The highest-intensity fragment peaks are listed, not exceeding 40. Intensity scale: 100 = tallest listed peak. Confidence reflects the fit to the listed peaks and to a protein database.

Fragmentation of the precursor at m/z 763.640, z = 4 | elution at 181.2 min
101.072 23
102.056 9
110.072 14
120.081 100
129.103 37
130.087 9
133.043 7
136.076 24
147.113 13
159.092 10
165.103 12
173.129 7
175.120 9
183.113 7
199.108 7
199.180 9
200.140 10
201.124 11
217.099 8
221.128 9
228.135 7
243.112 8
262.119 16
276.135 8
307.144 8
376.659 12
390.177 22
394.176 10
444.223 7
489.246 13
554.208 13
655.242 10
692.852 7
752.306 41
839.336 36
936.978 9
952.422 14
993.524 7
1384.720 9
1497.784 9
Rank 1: FNQVLGDDEKLRSQLELLISPTC[+57.0215]SC[+57.0215]K isolated at M+1
Chance of being right: 0.90
Mods: carbamidomethylation on C23 and carbamidomethylation on C25 | Molecular formula: C130H216N36O44S2 | Monoisotopic mass: 3049.5213 Da | Matched intensity: 74% | Cleavages seen: 12 of 25 | Measured neutral mass: 3050.531 Da (M+1 peak) | Order not shown by the fragments: F1-N2, L5-E16, P21-T22
Marked peaks: {"imm Q": 101.072, "imm E": 102.056, "imm F": 120.081, "y1-H2O": 129.103, "y1-NH3": 130.087, "imm C(cam)": 133.043, "y1": 147.113, "int(IS-CO)": 173.129, "int(IS-H2O)": 183.113, "int(PT)": 199.108, "int(QV-CO)": 200.140, "int(IS)": 201.124, "int(QV)": 228.135, "b2": 262.119, "y2": 307.144, "y6²⁺": 376.659, "b3": 390.177, "y3": 394.176, "b4": 489.246, "y4": 554.208, "y6": 752.306, "y7": 839.336, "b16²⁺": 936.978, "y8": 952.422, "b17²⁺": 993.524}

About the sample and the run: The biological material was derived from Homo sapiens. Recorded for this sample: material: peripheral blood mononuclear cells; treatment: inflammatory stimulation plus dexamethasone; extract: nuclear proteins; method: Q Exactive LC-MS/MS. Digested with trypsin. Which fragmentation method? HCD.